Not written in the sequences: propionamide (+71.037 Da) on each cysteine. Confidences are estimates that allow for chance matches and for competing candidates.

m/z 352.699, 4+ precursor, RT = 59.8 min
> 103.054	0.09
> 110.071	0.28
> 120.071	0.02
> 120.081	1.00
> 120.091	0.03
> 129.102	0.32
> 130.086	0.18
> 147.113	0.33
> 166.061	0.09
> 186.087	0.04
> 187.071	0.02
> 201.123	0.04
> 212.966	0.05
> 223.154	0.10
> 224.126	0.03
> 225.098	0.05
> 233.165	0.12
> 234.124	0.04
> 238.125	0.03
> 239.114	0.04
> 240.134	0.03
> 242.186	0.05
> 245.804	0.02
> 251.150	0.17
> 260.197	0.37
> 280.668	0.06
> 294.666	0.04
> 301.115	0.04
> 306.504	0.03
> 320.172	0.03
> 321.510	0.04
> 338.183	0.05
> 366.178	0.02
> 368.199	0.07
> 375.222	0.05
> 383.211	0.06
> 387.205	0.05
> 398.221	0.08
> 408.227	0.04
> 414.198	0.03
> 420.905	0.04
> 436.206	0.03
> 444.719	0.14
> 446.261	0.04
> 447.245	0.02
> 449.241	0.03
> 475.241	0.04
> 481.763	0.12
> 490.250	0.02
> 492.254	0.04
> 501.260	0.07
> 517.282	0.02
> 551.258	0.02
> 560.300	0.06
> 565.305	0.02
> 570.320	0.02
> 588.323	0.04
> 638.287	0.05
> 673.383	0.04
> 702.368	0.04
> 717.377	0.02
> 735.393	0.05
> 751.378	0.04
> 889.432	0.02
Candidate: FIHISHLNADIK
Est. probability: 0.99
Calculated monoisotopic mass: 1406.7670 Da
Explained intensity: 76%
Backbone bonds with an ion: 10 of 11
Measured neutral mass: 1406.767 Da
Ions assigned: 110.071 = immonium H; 120.081 = immonium F; 129.102 = y_1-H2O; 130.086 = y_1-NH3; 147.113 = y_1; 186.087 = NA internal; 187.071 = AD internal; 201.123 = IS internal; 223.154 = IH-CO internal; 225.098 = SH internal; 233.165 = a_2; 242.186 = y_2-H2O; 245.804 = b_6³⁺; 251.150 = IH internal; 260.197 = y_2; 301.115 = NAD internal; 320.172 = HIS-H2O internal; 321.510 = b_8³⁺; 338.183 = HIS internal; 368.199 = b_6²⁺; 375.222 = y_3; 383.211 = y_10³⁺; 398.221 = b_3; 414.198 = LNAD internal; 420.905 = y_11³⁺; 446.261 = y_4; 449.241 = y_8²⁺; 475.241 = HISH internal; 481.763 = b_8²⁺; 517.282 = b_9²⁺; 560.300 = y_5; 565.305 = y_10-H2O²⁺; 673.383 = y_6; 717.377 = b_6-H2O; 735.393 = b_6

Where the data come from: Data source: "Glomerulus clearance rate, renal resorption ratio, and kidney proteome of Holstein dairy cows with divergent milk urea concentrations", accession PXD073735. The biological material was derived from Bos taurus. The study asks why Holstein dairy cows with high milk urea concentrations have lower renal clearance of urea, uric acid and creatinine. It compares renal clearance and the kidney cortex and medulla proteome of 9 high-milk-urea cows with 9 low-milk-urea cows kept on the same diet. Sample details: strain: German Holstein; material: kidney cortex and medulla; medium: total mixed ration, 15% crude protein. Proteins were digested with trypsin. Instrument | Q Exactive HF.